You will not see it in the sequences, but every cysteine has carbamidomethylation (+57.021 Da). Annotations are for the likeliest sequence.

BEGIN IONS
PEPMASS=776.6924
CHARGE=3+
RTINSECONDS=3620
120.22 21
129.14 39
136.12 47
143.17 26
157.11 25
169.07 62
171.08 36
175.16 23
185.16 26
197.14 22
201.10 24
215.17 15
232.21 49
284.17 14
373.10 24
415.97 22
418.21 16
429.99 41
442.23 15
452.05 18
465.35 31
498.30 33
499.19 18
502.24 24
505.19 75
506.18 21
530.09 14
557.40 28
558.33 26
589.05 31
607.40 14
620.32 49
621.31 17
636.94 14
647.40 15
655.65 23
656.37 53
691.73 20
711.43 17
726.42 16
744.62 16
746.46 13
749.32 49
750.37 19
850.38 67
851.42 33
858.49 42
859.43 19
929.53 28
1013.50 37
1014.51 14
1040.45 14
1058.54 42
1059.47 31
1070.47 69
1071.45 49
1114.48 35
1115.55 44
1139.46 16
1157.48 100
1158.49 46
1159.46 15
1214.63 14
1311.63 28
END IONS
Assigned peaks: {"y1": 175.16, "y2": 232.21, "y4": 418.21, "y5": 505.19, "y6": 620.32, "y7": 749.32, "y8": 850.38, "y9": 1013.50, "y10": 1070.47, "y11": 1157.48, "b2": 185.16, "b4": 442.23, "b5": 557.40, "b7": 711.43, "b8": 858.49, "b8^2": 429.99, "b9": 929.53, "b9^2": 465.35, "b10": 1058.54, "b10^2": 530.09, "y2-17": 215.17, "y11-18": 1139.46, "imm(F)": 120.22, "imm(Y)": 136.12, "y5 isotope": 506.18, "y6 isotope": 621.31, "y7 isotope": 750.37, "y8 isotope": 851.42, "b8 isotope": 859.43, "y9 isotope": 1014.51, "b10 isotope": 1059.47, "y10 isotope": 1071.45, "y11 isotope": 1158.49}
Call: ALKEDPGFAEISGYTEDSGEGR
Estimated confidence: secure, 99%
Mods: none; Share of listed intensity explained: 60%; Bond coverage: 17 of 21; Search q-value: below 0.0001; Protein match: 6-phosphogluconate dehydrogenase, decarboxylating (MSMEG_0002, A0QND7); Position in protein: 220-241; Protein's organism: Mycolicibacterium smegmatis

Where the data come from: The sample is from Mycolicibacterium smegmatis. Digested with trypsin. What were the spectra measured on? Orbitrap Fusion. Expect fragment mass errors of up to 0.5 m/z.